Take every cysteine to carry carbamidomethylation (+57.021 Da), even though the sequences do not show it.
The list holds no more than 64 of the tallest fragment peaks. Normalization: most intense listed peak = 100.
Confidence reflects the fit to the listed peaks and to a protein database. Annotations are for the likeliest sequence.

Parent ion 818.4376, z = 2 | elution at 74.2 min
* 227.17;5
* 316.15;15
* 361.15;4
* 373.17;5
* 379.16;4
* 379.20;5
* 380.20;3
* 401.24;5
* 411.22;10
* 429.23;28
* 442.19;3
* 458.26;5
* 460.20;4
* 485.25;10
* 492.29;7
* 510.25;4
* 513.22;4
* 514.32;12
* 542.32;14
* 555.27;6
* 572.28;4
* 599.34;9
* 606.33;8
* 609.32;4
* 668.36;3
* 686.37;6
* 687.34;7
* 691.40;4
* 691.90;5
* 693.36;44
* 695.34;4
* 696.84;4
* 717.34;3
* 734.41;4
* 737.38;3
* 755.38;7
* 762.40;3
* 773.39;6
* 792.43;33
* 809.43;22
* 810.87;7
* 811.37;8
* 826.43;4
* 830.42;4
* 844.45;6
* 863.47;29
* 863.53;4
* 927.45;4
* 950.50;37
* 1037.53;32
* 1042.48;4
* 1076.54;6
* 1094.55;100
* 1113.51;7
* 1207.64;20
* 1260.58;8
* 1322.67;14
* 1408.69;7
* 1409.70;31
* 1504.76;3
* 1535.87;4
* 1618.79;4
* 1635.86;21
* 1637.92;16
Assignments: 379.20 [y(3)] | 492.29 [y(4)] | 606.33 [y(5)] | 693.36 [y(6)] | 792.43 [y(7)] | 863.47 [y(8)] | 950.50 [y(9)] | 1037.53 [y(10)] | 1094.55 [y(11)] | 1207.64 [y(12)] | 1322.67 [y(13)] | 1409.70 [y(14)] | 227.17 [b(2)] | 429.23 [b(4)] | 542.32 [b(5)] | 599.34 [b(6)] | 686.37 [b(7)] | 773.39 [b(8)] | 844.45 [b(9)] | 1076.54 [y(11)-H2O] | 696.84 [y(14)-NH3^2] | 1504.76 [y(15)-H2O] | 411.22 [b(4)-H2O] | 668.36 [b(7)-H2O] | 755.38 [b(8)-H2O] | 826.43 [b(9)-H2O] | 401.24 [a(4)] | 514.32 [a(5)] | 809.43 [prec-H2O^2] | 1635.86 [prec] | 316.15 [internal ISD] | 373.17 [internal SDLG]
Putative peptide: LISDLGSSAVSNLGFR (0.99)
Calculated monoisotopic mass: 1634.8628 Da
Error: -1.3 ppm
Matched intensity: 77%
Bond coverage: 12 of 15
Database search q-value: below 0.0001
Stretches of unproven order: G14-R16

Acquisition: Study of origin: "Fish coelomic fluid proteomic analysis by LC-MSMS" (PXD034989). Digestion: trypsin. Instrument of acquisition: timsTOF Pro.